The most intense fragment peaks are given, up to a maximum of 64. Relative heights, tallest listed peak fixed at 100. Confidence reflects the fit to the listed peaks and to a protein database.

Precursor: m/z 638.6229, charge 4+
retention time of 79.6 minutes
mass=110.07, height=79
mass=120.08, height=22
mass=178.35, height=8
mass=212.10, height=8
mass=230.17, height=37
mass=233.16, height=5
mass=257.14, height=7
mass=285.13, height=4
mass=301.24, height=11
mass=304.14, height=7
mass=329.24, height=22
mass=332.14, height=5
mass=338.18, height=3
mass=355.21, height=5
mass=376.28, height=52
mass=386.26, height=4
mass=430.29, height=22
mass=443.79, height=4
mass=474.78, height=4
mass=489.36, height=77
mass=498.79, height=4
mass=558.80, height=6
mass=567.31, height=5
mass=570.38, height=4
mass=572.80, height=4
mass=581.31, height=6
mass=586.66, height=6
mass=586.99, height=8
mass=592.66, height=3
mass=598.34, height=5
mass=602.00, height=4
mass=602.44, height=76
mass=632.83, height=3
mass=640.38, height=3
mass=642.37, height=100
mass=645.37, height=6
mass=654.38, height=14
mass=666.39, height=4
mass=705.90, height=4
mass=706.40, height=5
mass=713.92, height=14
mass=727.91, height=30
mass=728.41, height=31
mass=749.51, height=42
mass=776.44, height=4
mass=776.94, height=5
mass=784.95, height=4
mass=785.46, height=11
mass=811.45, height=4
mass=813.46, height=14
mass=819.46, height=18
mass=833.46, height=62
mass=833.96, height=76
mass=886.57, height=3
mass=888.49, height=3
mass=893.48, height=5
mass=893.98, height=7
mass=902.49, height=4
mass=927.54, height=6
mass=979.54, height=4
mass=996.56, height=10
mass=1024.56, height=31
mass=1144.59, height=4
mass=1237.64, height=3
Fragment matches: 376.28 -> y1 +K(tmt) | 489.36 -> y2 +L | 602.44 -> y3 +I | 749.51 -> y4 +F | 886.57 -> y5 +H | 443.79 -> y5^2 | 329.24 -> b1 +(tmt)-V | 430.29 -> b2 +T | 642.37 -> b4 +PD | 996.56 -> b7 +PTR | 498.79 -> b7^2 | 654.38 -> b10^2 +PLT | 727.91 -> b11^2 +F | 776.44 -> b12^2 +P | 833.46 -> b13^2 +N | 979.54 -> b7-NH3 | 645.37 -> b10-H2O^2 | 893.48 -> b14-NH3^2 | 301.24 -> a1 | 212.10 -> int(PN) | 257.14 -> int(HF-CO) | 285.13 -> int(HF) | 355.21 -> int(PTR) | 666.39 -> int(PTRPLT) | 110.07 -> Imm-H | 120.08 -> Imm-F | 230.17 -> tag ion | 728.41 -> b11^2 iso1 | 776.94 -> b12^2 iso1 | 833.96 -> b13^2 iso1 | 893.98 -> b14-NH3^2 iso1
Possible peptides:
1. (tmt)-VTPDPTRPLTFPNHFILK(tmt), 99%
PTMs: a TMT 6/10/11-plex tag on the N-terminus and a TMT 6/10/11-plex tag on K18; Calculated mass: 2550.4728 Da; Protein: Cytochrome P450 4X1 (CYP4X1, Q8N118); Location: 477-494; Organism: Homo sapiens; Observed mass: 2550.462 Da

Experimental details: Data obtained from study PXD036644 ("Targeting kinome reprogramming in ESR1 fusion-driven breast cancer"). Species in the dataset: Homo sapiens and Mus musculus. Digest: trypsin. Data were collected with HCD fragmentation on LTQ Orbitrap.